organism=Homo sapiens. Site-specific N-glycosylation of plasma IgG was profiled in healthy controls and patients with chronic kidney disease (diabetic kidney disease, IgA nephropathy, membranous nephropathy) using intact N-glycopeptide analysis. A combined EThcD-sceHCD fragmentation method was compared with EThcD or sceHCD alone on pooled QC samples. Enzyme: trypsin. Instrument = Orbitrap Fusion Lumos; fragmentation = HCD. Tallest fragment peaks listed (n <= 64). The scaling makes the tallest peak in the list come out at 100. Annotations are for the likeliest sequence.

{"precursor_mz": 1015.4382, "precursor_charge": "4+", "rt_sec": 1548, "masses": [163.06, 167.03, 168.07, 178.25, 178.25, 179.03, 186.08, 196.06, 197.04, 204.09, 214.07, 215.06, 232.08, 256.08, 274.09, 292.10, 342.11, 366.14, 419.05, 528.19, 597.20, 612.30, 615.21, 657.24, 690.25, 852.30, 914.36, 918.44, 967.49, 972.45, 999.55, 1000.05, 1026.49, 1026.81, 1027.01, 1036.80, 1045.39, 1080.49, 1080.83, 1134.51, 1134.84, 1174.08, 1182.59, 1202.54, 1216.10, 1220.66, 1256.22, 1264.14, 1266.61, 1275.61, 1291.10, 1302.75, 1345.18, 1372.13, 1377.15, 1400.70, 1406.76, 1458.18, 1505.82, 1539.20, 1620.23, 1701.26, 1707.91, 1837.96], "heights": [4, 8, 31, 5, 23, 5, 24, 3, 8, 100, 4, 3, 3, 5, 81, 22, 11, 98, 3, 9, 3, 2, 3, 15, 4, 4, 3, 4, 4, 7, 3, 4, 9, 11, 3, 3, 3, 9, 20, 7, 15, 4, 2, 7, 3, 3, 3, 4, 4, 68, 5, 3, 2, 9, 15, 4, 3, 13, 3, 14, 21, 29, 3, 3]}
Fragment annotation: no assignments
Leading candidate: not identified